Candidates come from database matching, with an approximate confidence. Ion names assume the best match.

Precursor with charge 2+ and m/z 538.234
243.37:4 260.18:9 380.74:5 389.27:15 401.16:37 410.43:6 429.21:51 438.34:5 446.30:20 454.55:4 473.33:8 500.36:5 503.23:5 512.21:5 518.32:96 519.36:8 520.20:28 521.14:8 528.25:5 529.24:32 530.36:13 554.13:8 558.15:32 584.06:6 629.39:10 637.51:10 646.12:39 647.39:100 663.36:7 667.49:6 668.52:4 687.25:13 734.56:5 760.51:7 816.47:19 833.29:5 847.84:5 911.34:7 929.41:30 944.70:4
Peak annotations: 260.18 [y2+]; 389.27 [y3+]; 518.32 [y4+]; 647.39 [y5+]; 760.51 [y6+]; 380.74 [y6++]; 438.34 [y7++]; 429.21 [b4+]; 558.15 [b5+]; 687.25 [b6+]; 816.47 [b7+]; 929.41 [b8+]; 500.36 [y4-H2O+]; 629.39 [y5-H2O+]; 911.34 [b8-H2O+]; 529.24 [parent-H2O++]; 519.36 [y4+ iso1]
Ranked matches:
* (-17.03)-C(+57.02)GDLEEELK, 99%
Order not fixed by the main ion series: C1-G2

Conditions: The sample analysed here came from Mus musculus. Sample conditions: strain: 4T1; material: extracellular vesicles; treatment: vehicle (cremophor); time: 72 h; medium: EV-depleted medium with 5% FBS. Which instrument? LTQ Orbitrap Elite. The fragment scans are low resolution (about ±0.5 m/z).